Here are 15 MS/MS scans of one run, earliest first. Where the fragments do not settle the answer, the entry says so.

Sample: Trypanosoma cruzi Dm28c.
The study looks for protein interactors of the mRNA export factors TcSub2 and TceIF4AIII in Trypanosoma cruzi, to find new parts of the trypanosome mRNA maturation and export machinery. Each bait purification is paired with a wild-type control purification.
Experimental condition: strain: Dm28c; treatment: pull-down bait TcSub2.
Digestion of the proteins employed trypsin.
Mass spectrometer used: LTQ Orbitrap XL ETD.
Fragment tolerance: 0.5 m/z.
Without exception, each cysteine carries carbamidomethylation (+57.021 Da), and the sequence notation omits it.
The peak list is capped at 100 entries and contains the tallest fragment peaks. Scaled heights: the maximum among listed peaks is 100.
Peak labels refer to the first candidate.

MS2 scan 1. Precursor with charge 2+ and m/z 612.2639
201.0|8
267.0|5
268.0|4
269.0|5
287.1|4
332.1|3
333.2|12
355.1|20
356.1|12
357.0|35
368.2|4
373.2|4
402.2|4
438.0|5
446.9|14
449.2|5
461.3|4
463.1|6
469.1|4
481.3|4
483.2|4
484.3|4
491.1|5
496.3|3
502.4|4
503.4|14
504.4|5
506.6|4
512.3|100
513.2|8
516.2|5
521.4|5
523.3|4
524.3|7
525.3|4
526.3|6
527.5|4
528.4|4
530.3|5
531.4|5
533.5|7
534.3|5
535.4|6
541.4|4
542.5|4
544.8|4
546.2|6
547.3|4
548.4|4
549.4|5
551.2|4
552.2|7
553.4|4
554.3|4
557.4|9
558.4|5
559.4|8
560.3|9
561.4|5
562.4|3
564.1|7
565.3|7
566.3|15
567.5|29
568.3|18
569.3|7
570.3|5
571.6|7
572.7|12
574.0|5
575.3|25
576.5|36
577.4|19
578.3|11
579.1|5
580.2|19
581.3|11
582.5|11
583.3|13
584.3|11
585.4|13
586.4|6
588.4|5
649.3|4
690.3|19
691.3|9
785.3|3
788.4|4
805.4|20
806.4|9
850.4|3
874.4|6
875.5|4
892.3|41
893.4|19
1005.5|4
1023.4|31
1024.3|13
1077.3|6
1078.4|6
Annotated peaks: y3 +GEK (333.2), y4 +K (461.3), y5 +N (575.3), y6 +D (690.3), y7 +D (805.4), y8 +S (892.3), y8++ (446.9), y9 +M (1023.4), y9++ (512.3), y10++ +E (576.5), b2 +AE (201.0), b3 +M (332.1), b6 +SDD (649.3), b10 (1077.3), y9-H2O (1005.5), y9-H2O++ (503.4), b5-H2O (516.2), y6 isotope (691.3), y7 isotope (806.4), y8 isotope (893.4), y9 isotope (1024.3)
Potential peptides:
1) AEMSDDNKGEK, 0.99
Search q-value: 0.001
Measured neutral mass: 1222.513 Da

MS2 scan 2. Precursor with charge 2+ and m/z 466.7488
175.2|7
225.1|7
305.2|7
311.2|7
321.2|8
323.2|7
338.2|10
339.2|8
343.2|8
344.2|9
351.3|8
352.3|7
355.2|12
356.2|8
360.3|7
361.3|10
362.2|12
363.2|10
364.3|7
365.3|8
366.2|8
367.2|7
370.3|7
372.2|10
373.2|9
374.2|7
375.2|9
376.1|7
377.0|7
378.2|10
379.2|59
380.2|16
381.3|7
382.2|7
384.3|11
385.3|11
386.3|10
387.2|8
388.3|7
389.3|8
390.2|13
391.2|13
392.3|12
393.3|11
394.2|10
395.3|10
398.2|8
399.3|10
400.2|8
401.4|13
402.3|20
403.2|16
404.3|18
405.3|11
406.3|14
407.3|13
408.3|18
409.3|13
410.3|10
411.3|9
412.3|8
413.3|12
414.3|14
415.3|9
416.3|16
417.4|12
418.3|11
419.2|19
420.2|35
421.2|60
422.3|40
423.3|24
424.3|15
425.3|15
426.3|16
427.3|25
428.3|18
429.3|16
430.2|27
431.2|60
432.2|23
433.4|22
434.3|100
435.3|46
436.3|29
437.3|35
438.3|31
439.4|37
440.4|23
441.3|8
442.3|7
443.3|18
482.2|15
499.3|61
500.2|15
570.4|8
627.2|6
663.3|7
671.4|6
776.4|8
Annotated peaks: y1 +R (175.2), y4 +ATS (434.3), y6 +ND (663.3), y7 +I (776.4), b3 +RIN (384.3), b4 +D (499.3), b5 +A (570.4), b6 +T (671.4), b4 isotope (500.2)
Potential peptides:
1) RINDATSR, 0.90
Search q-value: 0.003
Measured neutral mass: 931.483 Da

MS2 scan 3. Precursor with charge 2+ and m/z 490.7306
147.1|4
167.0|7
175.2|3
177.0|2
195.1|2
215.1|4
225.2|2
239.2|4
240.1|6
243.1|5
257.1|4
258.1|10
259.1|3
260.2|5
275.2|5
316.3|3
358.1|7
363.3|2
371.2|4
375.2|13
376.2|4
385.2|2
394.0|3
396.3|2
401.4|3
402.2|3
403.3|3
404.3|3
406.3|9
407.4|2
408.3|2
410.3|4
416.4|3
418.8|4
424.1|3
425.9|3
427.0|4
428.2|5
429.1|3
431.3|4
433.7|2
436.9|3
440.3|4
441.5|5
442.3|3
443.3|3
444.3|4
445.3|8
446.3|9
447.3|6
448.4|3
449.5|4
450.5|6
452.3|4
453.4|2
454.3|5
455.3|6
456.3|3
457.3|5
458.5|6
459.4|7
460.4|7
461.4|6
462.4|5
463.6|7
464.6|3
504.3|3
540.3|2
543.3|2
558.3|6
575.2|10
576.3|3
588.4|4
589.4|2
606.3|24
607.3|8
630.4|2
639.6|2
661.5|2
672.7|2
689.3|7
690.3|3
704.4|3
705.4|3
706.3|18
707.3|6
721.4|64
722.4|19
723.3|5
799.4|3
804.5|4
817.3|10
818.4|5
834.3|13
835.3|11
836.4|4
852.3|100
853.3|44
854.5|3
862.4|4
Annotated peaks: y1 +K (147.1), y2 +Q (275.2), y3 +M (406.3), y5 +EA (606.3), y6 +D (721.4), y7 +M (852.3), b2 +KM (260.2), b3 +D (375.2), b4 +E (504.3), b5 +A (575.2), b6 +M (706.3), b7 +Q (834.3), y2-H2O (257.1), y2-NH3 (258.1), b2-NH3 (243.1), b3-NH3 (358.1), b6-NH3 (689.3), b7-NH3 (817.3), b3 isotope (376.2), y3 isotope (407.4), b5 isotope (576.3), y5 isotope (607.3), b6-NH3 isotope (690.3), b6 isotope (707.3), y6 isotope (722.4), b7-NH3 isotope (818.4), y7 isotope (853.3)
Potential peptides:
1) KMDEAMQK, 0.98
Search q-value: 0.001
Measured neutral mass: 979.447 Da

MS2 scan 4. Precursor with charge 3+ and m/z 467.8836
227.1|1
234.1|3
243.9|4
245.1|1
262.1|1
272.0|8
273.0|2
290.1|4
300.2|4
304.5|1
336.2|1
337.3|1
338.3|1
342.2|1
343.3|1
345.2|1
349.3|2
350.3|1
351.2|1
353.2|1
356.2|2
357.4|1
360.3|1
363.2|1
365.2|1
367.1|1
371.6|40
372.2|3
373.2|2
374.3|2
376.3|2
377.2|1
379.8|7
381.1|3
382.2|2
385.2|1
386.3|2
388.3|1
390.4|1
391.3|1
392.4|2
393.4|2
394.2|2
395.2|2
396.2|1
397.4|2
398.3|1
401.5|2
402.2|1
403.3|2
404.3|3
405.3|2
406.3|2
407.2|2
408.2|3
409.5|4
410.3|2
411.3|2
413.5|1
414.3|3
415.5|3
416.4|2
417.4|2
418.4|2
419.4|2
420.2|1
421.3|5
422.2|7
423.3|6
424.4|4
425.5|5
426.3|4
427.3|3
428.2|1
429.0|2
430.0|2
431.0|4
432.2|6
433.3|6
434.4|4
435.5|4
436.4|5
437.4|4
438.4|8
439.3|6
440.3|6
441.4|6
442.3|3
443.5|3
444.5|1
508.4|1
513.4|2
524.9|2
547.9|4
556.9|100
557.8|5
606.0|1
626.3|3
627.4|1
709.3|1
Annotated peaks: y11++ (556.9), b2 +EC (290.1), b2-H2O or y3-NH3 (272.0), b6++ or y11+++ (371.6)
Potential peptides:
1) ECPTRPPGAM(+15.99)GGR, 0.25
Measured neutral mass: 1400.629 Da

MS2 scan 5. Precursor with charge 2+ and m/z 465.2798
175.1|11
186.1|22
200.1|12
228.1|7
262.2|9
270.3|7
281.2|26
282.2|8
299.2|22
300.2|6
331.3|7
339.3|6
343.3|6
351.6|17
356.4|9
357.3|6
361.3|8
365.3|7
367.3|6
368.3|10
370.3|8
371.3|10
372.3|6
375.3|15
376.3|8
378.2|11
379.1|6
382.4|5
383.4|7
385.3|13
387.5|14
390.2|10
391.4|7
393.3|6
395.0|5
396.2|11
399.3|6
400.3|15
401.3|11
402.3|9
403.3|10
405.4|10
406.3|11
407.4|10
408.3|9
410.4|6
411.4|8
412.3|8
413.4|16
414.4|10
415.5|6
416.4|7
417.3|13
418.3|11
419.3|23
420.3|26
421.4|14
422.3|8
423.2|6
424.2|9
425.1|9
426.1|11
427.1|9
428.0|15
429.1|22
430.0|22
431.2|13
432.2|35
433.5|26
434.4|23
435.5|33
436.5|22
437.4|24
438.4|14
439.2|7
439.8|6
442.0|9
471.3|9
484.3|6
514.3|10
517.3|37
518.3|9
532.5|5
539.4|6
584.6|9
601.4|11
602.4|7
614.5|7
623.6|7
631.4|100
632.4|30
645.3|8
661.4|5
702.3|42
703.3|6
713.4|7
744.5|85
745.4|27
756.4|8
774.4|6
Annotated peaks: y1 +R (175.1), y2 +S (262.2), y3 +L (375.3), y5 +AA (517.3), y6 +N (631.4), y7 +I (744.5), b2 +GK (186.1), b3 +I (299.2), b5 +NA (484.3), b3-H2O (281.2), b4-NH3 (396.2), y5 isotope (518.3), y6 isotope (632.4), y7 isotope (745.4)
Potential peptides:
1) GKINAALSR, 0.80
2) GKLNAALSR, 0.15
Mass alone cannot separate the I and L versions.
Measured neutral mass: 928.545 Da

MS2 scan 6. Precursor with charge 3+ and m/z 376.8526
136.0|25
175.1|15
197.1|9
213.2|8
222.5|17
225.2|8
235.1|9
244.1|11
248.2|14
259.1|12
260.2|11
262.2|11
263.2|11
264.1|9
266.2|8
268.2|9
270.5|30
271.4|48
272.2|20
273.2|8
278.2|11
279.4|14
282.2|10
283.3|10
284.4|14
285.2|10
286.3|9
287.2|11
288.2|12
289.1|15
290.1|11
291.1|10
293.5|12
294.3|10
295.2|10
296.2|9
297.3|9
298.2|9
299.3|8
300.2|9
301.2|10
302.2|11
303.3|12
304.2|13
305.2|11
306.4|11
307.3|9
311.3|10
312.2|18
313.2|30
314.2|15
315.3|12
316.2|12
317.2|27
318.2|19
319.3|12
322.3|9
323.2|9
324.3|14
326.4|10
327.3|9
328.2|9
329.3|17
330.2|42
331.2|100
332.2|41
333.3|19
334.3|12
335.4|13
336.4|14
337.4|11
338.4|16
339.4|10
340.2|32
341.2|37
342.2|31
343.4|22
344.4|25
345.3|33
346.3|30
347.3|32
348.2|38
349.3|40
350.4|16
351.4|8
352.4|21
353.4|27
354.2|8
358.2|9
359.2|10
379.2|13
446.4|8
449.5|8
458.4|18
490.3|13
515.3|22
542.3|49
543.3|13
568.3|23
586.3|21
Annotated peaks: none made
Potential peptides: unidentified
Measured neutral mass: 1127.536 Da

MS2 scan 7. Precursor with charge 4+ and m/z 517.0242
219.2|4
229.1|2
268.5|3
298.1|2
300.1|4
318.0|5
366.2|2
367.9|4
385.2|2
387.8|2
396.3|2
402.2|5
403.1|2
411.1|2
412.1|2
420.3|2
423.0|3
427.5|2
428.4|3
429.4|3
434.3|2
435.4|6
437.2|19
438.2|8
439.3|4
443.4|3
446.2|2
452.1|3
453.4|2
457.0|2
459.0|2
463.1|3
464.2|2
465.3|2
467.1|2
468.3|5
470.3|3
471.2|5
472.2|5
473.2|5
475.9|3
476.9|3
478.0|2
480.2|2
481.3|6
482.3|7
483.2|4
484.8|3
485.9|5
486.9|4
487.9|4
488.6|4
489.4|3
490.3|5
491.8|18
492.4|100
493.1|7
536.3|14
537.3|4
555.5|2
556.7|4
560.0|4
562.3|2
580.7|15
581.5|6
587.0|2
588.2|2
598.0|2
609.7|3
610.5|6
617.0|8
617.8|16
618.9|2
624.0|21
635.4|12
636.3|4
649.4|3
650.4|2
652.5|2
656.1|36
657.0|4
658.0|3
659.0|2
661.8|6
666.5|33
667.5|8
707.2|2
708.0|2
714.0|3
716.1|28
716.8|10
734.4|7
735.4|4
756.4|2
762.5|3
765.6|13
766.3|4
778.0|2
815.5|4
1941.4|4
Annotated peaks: none made
Potential peptides: not identified
Measured neutral mass: 2064.068 Da

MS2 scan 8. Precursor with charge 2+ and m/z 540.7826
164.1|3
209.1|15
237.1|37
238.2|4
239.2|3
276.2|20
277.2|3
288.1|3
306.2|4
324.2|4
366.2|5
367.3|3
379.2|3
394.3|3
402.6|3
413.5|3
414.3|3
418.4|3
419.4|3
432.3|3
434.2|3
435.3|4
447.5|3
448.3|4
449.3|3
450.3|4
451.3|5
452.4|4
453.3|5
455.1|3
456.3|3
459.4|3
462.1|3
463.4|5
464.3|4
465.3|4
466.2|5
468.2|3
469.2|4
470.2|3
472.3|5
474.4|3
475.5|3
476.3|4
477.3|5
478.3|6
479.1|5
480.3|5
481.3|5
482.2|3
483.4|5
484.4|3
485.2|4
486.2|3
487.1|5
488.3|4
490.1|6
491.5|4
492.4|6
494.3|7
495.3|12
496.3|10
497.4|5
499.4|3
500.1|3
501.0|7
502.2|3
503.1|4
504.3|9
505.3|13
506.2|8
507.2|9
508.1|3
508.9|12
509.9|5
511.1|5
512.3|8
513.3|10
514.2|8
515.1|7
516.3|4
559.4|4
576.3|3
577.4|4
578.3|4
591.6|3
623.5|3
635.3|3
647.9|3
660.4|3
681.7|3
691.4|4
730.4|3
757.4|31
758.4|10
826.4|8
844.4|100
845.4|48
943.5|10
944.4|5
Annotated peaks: y2 +TR (276.2), y5 +TPW (660.4), y6 +P (757.4), y7 +S (844.4), y8 +V (943.5), b2 +HV (237.1), b3 +S (324.2), y7-H2O (826.4), b3-H2O (306.2), b5-H2O (504.3), a2 (209.1), y6 isotope (758.4), y7 isotope (845.4), y8 isotope (944.4)
Potential peptides:
1) HVSPTPWTR, 0.99
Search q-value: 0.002
Measured neutral mass: 1079.551 Da

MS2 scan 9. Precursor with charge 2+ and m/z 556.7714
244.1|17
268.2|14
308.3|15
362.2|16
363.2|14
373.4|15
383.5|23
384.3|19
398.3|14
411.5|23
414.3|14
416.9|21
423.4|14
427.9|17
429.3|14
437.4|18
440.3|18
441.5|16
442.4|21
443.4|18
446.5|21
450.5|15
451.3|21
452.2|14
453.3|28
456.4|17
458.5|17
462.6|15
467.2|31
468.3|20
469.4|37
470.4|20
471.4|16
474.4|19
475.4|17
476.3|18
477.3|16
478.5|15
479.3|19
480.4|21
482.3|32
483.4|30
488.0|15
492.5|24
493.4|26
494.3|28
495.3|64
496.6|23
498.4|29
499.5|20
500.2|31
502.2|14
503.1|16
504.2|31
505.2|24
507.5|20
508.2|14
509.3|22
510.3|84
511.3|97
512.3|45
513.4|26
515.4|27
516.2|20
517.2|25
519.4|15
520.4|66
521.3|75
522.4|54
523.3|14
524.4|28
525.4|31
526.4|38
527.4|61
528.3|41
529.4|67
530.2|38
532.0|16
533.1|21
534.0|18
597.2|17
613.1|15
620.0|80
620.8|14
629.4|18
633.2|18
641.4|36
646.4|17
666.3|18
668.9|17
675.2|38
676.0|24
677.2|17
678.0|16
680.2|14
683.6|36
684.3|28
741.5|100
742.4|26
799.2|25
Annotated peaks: none made
Potential peptides: unidentified
Measured neutral mass: 1111.528 Da

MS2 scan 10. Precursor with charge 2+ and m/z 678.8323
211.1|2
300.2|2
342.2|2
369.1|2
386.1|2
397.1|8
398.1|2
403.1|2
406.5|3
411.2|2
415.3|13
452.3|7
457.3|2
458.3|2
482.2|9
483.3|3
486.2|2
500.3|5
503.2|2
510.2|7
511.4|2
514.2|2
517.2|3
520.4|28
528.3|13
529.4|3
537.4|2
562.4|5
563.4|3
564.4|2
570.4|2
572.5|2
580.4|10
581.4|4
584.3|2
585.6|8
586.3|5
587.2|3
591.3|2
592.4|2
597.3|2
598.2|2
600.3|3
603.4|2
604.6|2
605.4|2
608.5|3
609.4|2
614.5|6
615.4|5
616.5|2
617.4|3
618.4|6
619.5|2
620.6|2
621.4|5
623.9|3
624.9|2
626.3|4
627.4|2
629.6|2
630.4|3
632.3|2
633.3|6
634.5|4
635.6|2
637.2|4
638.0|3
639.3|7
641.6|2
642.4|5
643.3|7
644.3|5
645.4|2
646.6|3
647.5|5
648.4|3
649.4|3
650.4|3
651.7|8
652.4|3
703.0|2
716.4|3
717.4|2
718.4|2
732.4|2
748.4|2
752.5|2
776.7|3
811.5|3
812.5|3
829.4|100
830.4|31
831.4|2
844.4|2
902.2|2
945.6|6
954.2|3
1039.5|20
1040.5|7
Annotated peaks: y5 (517.2), y6 +T (618.4), y8 +PN (829.4), y10 +PI (1039.5), y10++ (520.4), y11++ +M (585.6), b5 (528.3), y6-H2O (600.3), y8-H2O (811.5), b3-H2O (300.2), b4-H2O (397.1), b5-H2O (510.2), b4 or y8++ (415.3), b4-H2O isotope (398.1), b5-H2O isotope (511.4), b5 isotope (529.4), y6 isotope (619.5), y8 isotope (830.4), y10 isotope (1040.5)
Potential peptides:
1) EGMPIPNTGGVER, 0.99
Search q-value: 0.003
Measured neutral mass: 1355.650 Da

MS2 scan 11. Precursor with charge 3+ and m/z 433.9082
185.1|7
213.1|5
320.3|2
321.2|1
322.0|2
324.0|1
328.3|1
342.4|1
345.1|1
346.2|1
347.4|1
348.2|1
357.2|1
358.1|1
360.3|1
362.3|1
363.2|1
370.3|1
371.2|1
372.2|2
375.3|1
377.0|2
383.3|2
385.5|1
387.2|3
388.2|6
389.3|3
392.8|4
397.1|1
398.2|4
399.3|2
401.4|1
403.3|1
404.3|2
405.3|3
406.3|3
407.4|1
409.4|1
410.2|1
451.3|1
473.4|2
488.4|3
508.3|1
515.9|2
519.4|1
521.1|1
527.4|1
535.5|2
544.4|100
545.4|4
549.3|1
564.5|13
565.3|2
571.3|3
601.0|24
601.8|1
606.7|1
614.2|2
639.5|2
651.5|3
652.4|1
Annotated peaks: none made
Potential peptides: no peptide assigned
Measured neutral mass: 1298.703 Da

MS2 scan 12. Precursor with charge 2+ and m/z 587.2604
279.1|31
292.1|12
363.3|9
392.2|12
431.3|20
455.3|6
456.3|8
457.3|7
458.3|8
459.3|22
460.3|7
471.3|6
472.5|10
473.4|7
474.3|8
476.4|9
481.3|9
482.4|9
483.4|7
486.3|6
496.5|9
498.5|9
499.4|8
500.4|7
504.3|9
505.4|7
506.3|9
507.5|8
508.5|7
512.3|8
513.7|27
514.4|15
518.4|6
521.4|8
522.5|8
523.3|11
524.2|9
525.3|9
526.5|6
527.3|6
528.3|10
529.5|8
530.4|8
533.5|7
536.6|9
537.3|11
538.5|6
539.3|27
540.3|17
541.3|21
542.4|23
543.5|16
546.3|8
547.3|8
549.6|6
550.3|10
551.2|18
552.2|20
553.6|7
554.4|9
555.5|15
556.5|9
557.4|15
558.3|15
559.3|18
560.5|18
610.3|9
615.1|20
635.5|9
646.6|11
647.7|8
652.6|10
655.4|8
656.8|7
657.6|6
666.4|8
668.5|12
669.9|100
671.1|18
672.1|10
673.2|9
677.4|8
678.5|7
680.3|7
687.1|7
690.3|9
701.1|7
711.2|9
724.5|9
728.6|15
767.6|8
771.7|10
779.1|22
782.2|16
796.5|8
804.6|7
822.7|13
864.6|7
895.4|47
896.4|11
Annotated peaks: y2 +PY (279.1), y3 +I (392.2), y4 +M(+15.99) (539.3), y5 +A (610.3), b7 (782.2), b8 +I (895.4), b5-H2O (546.3), b8 isotope (896.4)
Potential peptides:
1) AAEYEAM(+15.99)IPY, 0.50
Measured neutral mass: 1172.506 Da

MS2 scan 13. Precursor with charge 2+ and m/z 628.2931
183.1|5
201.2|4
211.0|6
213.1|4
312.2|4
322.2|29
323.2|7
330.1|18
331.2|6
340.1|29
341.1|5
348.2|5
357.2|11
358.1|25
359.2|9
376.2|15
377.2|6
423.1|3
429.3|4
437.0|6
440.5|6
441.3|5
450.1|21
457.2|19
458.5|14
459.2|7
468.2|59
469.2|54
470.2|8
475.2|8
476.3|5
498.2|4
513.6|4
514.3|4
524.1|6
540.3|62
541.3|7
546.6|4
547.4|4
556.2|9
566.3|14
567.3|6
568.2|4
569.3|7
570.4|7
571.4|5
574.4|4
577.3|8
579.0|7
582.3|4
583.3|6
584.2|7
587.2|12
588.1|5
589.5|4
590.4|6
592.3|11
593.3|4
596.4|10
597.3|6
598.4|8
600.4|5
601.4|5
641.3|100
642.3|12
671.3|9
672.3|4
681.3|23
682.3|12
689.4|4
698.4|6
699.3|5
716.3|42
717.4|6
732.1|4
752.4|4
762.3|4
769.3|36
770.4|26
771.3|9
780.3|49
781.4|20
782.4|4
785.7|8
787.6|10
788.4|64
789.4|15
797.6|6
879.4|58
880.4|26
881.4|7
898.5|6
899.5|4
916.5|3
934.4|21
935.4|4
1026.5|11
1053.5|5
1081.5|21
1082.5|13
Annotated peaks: none made
Potential peptides: not identified
Measured neutral mass: 1254.572 Da

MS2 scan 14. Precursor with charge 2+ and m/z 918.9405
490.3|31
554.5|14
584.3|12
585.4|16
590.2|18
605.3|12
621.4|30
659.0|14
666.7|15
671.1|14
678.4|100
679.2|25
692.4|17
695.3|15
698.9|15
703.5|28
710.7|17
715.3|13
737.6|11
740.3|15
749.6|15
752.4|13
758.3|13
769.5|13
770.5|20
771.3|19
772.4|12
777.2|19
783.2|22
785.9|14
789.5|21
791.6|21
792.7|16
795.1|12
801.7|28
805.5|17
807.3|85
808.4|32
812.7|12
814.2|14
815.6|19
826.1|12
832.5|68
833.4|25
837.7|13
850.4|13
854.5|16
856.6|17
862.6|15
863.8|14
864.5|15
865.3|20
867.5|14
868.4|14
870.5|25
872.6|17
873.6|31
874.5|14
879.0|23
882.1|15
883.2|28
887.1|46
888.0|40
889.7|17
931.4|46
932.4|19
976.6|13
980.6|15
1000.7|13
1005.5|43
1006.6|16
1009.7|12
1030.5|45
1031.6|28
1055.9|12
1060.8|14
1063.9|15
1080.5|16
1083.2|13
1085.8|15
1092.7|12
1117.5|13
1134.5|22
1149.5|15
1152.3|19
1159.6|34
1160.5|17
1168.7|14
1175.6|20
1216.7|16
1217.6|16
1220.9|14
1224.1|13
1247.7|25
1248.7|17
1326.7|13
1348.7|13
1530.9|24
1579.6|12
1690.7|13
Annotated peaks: none made
Potential peptides: unassigned
Measured neutral mass: 1835.866 Da

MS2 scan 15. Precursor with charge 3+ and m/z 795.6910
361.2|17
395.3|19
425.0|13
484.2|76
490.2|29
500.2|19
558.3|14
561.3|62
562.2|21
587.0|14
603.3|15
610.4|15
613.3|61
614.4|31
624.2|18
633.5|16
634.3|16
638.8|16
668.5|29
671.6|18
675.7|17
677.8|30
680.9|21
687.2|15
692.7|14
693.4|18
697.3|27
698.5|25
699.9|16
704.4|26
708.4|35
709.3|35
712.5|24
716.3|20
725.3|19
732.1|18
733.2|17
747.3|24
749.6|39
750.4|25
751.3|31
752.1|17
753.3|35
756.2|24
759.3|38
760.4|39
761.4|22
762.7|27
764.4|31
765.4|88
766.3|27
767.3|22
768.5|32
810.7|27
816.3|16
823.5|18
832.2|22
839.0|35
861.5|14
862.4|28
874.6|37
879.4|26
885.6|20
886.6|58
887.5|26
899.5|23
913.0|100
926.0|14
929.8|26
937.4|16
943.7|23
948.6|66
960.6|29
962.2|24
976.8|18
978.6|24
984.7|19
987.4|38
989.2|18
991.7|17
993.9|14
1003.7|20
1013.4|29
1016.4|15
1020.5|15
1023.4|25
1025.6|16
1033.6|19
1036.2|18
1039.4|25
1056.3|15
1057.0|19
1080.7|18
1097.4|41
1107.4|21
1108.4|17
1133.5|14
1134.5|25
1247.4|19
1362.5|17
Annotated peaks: none made
Potential peptides: unassigned
Measured neutral mass: 2384.051 Da